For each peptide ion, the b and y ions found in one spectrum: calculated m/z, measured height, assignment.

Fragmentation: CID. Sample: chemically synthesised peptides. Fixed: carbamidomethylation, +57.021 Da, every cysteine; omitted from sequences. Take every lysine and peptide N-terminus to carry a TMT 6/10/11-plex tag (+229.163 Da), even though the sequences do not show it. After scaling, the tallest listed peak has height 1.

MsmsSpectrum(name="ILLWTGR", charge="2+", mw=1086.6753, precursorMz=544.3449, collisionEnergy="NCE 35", mass=np.array([175.12, 232.14, 316.68, 333.19, 343.25, 456.34, 519.27, 569.42, 632.35, 745.44, 755.50, 856.55, 913.57]), intensity=np.array([0.12, 0.03, 0.18, 0.07, 0.51, 0.49, 0.29, 0.66, 0.38, 1.00, 0.45, 0.33, 0.23]), ion=["y1", "y2", "y5 2+", "y3", "b1", "b2", "y4", "b3", "y5", "y6", "b4", "b5", "b6"])

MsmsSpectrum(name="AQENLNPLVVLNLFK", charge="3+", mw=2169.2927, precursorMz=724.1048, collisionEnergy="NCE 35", mass=np.array([375.74, 376.28, 481.82, 523.34, 636.43, 672.35, 693.44, 749.98, 750.47, 785.44, 863.56, 899.48, 962.62, 1061.69, 1109.62, 1208.68, 1307.75]), intensity=np.array([0.03, 0.37, 0.02, 1.00, 0.22, 0.03, 0.02, 0.03, 0.36, 0.03, 0.11, 0.22, 0.08, 0.02, 0.03, 0.09, 0.03]), ion=["y4 2+", "y1", "y6 2+", "y2", "y3", "b4", "y10 2+", "y11 2+", "y4", "b5", "y5", "b6", "y6", "y7", "b8", "b9", "b10"])

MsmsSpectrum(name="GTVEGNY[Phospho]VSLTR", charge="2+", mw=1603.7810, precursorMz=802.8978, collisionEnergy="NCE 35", mass=np.array([276.17, 287.19, 388.24, 389.25, 476.28, 487.31, 575.35, 609.28, 616.35, 673.37, 787.41, 818.38, 932.42, 989.45, 1030.44, 1118.49, 1129.51, 1216.54, 1217.56, 1318.60, 1329.63, 1430.68]), intensity=np.array([0.10, 0.09, 0.24, 0.11, 0.19, 0.39, 0.09, 0.01, 1.00, 0.08, 0.14, 0.05, 0.06, 0.97, 0.15, 0.14, 0.28, 0.04, 0.19, 0.08, 0.08, 0.10]), ion=["y2", "b1", "b2", "y3", "y4", "b3", "y5", "y10 2+", "b4", "b5", "b6", "y6", "y7", "y8", "b7", "y9", "b8", "b9", "y10", "y11", "b10", "b11"])

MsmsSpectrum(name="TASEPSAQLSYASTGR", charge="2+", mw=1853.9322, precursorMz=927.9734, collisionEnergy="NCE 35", mass=np.array([331.22, 402.26, 489.29, 491.26, 570.79, 618.33, 619.31, 654.32, 683.83, 715.38, 741.35, 762.87, 802.41, 854.44, 873.45, 982.50, 1001.51, 1053.53, 1114.59, 1140.56, 1201.63, 1237.62, 1364.69, 1366.66, 1435.73, 1453.69, 1524.73, 1680.83]), intensity=np.array([0.11, 0.15, 0.21, 0.08, 0.01, 0.67, 0.15, 0.11, 0.06, 0.05, 0.15, 0.06, 0.10, 0.07, 0.24, 0.12, 0.21, 0.07, 0.08, 0.07, 0.05, 1.00, 0.06, 0.09, 0.09, 0.19, 0.15, 0.18]), ion=["b1", "b2", "b3", "y5", "y11 2+", "b4", "y12 2+", "y6", "y13 2+", "b5", "y7", "y15 2+", "b6", "y8", "b7", "y9", "b8", "y10", "b9", "y11", "b10", "y12", "b11", "y13", "b12", "y14", "y15", "b15"])

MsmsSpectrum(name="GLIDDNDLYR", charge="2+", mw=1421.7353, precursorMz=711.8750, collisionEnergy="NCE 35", mass=np.array([287.19, 338.18, 400.28, 451.27, 513.36, 566.29, 628.39, 680.34, 743.41, 795.36, 857.46, 910.39, 972.48, 1023.47, 1085.57, 1136.56, 1248.63]), intensity=np.array([0.07, 0.03, 0.14, 0.64, 0.16, 0.02, 0.68, 1.00, 0.66, 0.49, 0.03, 0.12, 0.79, 0.09, 0.16, 0.03, 0.12]), ion=["b1", "y2", "b2", "y3", "b3", "y4", "b4", "y5", "b5", "y6", "b6", "y7", "b7", "y8", "b8", "y9", "b9"])

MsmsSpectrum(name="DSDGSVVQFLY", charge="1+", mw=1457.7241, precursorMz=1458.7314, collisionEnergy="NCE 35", mass=np.array([432.23, 547.26, 604.28, 691.31, 790.38, 889.45, 1017.51, 1114.54, 1164.57, 1277.66]), intensity=np.array([0.02, 0.40, 0.05, 0.22, 0.36, 0.53, 0.71, 0.03, 0.87, 1.00]), ion=["b2", "b3", "b4", "b5", "b6", "b7", "b8", "y10", "b9", "b10"])

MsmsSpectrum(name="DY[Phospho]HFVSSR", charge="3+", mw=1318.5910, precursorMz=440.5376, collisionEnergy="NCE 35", mass=np.array([175.12, 262.15, 298.16, 345.20, 349.18, 363.15, 366.69, 448.25, 486.21, 488.21, 529.73, 573.25, 588.23, 595.32, 725.29]), intensity=np.array([0.05, 0.02, 0.02, 0.34, 1.00, 0.70, 0.04, 0.35, 0.10, 0.58, 0.02, 0.01, 0.03, 0.41, 0.24]), ion=["y1", "y2", "y5 2+", "b1", "y3", "b3 2+", "y6 2+", "y4", "b5 2+", "y7 2+", "b6 2+", "b7 2+", "b2", "y5", "b3"])

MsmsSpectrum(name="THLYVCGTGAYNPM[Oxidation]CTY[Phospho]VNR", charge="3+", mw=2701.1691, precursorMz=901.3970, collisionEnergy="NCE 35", mass=np.array([289.16, 331.22, 372.72, 388.23, 422.25, 446.67, 468.28, 502.27, 520.19, 530.78, 568.72, 581.36, 609.81, 625.74, 631.26, 645.33, 707.27, 726.86, 732.31, 742.79, 744.42, 771.30, 783.88, 821.82, 832.41, 843.49, 850.33, 892.34, 905.93, 930.35, 979.88, 985.94, 1003.52, 1036.47, 1039.37, 1060.54, 1061.42, 1117.96, 1136.43, 1157.98, 1161.59, 1186.49, 1207.51, 1218.61, 1250.47, 1264.54, 1289.65, 1413.53, 1452.71, 1484.57, 1541.59, 1566.76, 1642.64]), intensity=np.array([0.02, 0.02, 0.03, 0.04, 0.02, 0.02, 0.03, 0.04, 0.03, 0.03, 0.45, 0.12, 0.25, 0.16, 0.14, 0.33, 0.11, 0.42, 0.12, 0.04, 0.14, 0.07, 1.00, 0.08, 0.08, 0.30, 0.08, 0.25, 0.04, 0.04, 0.02, 0.04, 0.11, 0.06, 0.06, 0.04, 0.04, 0.02, 0.68, 0.06, 0.06, 0.02, 0.14, 0.05, 0.29, 0.10, 0.09, 0.09, 0.10, 0.02, 0.02, 0.16, 0.02]), ion=["y2", "b1", "b4 2+", "y3", "b5 2+", "y6 2+", "b2", "b6 2+", "y7 2+", "b7 2+", "y8 2+", "b3", "b9 2+", "y9 2+", "y4", "b10 2+", "y10 2+", "b11 2+", "y5", "y11 2+", "b4", "y12 2+", "b12 2+", "y13 2+", "b13 2+", "b5", "y14 2+", "y6", "b14 2+", "y15 2+", "y16 2+", "b15 2+", "b6", "b16 2+", "y7", "b7", "y17 2+", "y18 2+", "y8", "b17 2+", "b8", "y19 2+", "b18 2+", "b9", "y9", "b19 2+", "b10", "y10", "b11", "y11", "y12", "b12", "y13"])

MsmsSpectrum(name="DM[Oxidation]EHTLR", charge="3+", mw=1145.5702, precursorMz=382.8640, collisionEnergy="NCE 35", mass=np.array([175.12, 263.66, 288.20, 345.20, 389.25, 401.70, 430.19, 492.23, 526.31, 621.28]), intensity=np.array([0.17, 0.42, 0.25, 0.75, 1.00, 0.33, 0.08, 0.17, 0.25, 0.33]), ion=["y1", "y4 2+", "y2", "b1", "y3", "y6 2+", "b5 2+", "b2", "y4", "b3"])